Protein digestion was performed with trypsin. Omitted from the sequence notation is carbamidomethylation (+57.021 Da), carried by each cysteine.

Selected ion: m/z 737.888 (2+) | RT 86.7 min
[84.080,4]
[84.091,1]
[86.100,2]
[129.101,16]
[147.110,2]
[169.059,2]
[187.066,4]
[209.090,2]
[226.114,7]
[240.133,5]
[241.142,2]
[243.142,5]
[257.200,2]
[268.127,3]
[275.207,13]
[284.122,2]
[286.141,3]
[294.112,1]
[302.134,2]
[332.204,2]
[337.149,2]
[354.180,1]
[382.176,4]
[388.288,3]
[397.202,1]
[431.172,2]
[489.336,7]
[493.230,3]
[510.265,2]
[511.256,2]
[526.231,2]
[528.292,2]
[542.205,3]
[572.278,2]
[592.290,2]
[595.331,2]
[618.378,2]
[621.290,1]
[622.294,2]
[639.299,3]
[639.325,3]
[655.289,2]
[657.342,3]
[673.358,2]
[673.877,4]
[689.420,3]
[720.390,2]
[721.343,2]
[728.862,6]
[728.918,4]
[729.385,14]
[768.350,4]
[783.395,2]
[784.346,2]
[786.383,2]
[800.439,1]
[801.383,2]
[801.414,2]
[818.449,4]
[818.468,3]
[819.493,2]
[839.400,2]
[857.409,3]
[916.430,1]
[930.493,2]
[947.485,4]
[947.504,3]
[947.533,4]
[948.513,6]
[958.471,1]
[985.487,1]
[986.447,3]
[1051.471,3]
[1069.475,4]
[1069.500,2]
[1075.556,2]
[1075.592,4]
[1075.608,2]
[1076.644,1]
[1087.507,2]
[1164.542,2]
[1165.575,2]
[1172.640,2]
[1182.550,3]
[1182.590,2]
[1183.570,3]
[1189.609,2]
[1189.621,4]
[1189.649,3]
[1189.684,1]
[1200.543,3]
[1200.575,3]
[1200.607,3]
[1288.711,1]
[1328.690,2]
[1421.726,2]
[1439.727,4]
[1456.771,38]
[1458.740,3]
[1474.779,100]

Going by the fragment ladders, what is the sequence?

Charge 2+ and m/z 737.888 put the neutral mass of the precursor at 1473.761 Da.

y series, reading in from the C-terminus, initial value water plus a proton (19.018):
y2 275.207: +256.189 = a gap consistent with K + K
y3 388.288: +113.081 = L/I
y4 489.336: +101.048 = T
y5 618.378: +129.042 = E
y6 689.420: +71.042 = A
y7 818.468: +129.048 = E
y8 947.504: +129.036 = E
y9 1075.592: +128.088 = K
y10 1189.649: +114.057 = N
y11 1288.711: +99.062 = V
Gap from the last y ion to MH+: 186.06 = possibly A + D, or E + G

b series, N-terminal residue first, counted from a proton (1.007):
b 286.141: +285.134 = possibly E + R, or V + W
b 857.409: +571.268 = a gap, not read here
b 986.447: +129.038 = E
b 1087.507: +101.060 = T
b 1200.575: +113.068 = L/I
b 1328.690: +128.115 = K
MH+ less water exceeds the last b ion by 128.07, corresponding to K

These singly charged ions give only part of the sequence: <gap 186.06>VNKEEAETLKK. Any L could be I.

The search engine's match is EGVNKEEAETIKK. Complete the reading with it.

- EG: calculated 186.064, observed 186.06
Peptide mass: 1473.767 Da (calculated).

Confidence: confident
Ions assigned:
precursor	1474.779
y1-H2O	129.101
precursor-NH3^2	729.385
y2	275.207
y4	489.336
immonium K-NH3	84.080
b7-H2O	768.350
y9	1075.592
b4-H2O	382.176
b10-H2O	1069.475
y6	689.420
y7	818.468
b6-H2O	639.299
b9	986.447
b3	286.141
b11	1200.575
y10	1189.649
y8	947.504
b8	857.409
b11-H2O	1182.550
b11-NH3	1183.570
y3	388.288
b3-H2O	268.127
y5	618.378
b8-H2O	839.400
b12	1328.690
b10	1087.507
y12^2	673.358
b5-NH3	511.256
y2-H2O	257.200
y10^2	595.331
int. AET-H2O	284.122
b5-H2O	510.265
y8-NH3	930.493
b2-H2O	169.059
int. AET	302.134
y11	1288.711
y7-H2O	800.439